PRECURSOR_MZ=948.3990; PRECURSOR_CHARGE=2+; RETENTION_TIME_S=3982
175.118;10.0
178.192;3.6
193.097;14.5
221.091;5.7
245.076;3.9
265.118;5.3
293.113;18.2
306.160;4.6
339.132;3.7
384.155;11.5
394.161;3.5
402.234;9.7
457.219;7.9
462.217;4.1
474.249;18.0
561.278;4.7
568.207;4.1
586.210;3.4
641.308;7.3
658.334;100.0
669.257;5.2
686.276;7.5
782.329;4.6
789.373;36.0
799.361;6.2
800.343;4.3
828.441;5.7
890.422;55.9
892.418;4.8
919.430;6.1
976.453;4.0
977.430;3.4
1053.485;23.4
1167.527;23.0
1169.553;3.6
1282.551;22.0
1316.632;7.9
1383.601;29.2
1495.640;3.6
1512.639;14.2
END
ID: GYYETDNYTMPSPAMR 99%
Mods: none | Molecular formula: C82H118N20O28S2 | Error: -1.7 ppm | Protein match: Fatty-acid amide hydrolase 1 (FAAH, O00519) | Observed mass: 1894.783 Da | Termini: one end was not made by the enzyme
Fragment annotation:
175.12: y1
306.16: y2
474.25: y4
561.28: y5
658.33: y6
789.37: y7
890.42: y8
1053.49: y9
1167.53: y10
1282.55: y11
1383.60: y12
1512.64: y13
221.09: b2
384.16: b3
457.22: y4-NH3
641.31: y6-NH3
193.10: a2
265.12: internal YT
293.11: internal YE
394.16: internal YET

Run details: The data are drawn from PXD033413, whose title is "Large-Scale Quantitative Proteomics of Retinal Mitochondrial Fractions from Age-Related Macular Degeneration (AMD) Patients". Organism(s): Homo sapiens. Conditions of this sample: material: retinal pigment epithelium, organelle-enriched fraction; clinical group: early AMD (Minnesota Grading System stage 2). Proteins were proteolysed with trypsin. The mass spectrometer was Orbitrap Fusion Lumos.